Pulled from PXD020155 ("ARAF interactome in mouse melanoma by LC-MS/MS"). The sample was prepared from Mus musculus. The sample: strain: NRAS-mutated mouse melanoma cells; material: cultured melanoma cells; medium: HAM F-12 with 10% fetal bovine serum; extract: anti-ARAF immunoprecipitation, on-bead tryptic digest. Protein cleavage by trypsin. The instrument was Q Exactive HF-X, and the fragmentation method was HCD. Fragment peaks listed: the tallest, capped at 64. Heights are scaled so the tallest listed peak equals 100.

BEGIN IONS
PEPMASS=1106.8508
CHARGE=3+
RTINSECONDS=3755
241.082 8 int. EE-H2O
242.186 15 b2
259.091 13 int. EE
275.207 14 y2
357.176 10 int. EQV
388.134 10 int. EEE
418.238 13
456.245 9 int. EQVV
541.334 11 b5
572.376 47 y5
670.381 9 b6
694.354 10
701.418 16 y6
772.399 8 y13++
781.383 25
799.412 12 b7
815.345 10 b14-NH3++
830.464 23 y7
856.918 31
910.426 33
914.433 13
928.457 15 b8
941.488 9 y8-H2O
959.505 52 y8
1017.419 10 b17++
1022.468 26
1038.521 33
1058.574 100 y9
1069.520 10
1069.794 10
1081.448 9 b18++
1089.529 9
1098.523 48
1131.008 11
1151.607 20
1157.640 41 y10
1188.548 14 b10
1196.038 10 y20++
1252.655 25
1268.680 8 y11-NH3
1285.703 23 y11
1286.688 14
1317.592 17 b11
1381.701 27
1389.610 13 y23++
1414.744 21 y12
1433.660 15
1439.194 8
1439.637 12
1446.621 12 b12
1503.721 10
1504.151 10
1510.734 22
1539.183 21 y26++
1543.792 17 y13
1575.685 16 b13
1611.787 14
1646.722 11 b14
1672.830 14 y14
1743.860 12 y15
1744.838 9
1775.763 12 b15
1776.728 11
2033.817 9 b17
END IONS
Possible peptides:
1. IKAEVEEEMEEEEAEEEQVVEEEPTVKK	0.99
Modified residues: none; Error: +2.2 ppm; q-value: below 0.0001; Protein: Nucleolar protein 58 (Nop58, Q6DFW4); Position in protein: 466-493; Taxon: Mus musculus
Another precursor seems to contribute: GLSEDTTEETLKESFEGSVR, 2+, precursor 1107.52. Ions: 418.238 is y4 | 694.354 is y6 | 781.383 is y7 | 910.426 is y8 | 1038.521 is y9 | 1151.607 is y10 | 1252.655 is y11 | 1381.701 is y12 | 1433.660 is b13 | 1510.734 is y13 | 1611.787 is y14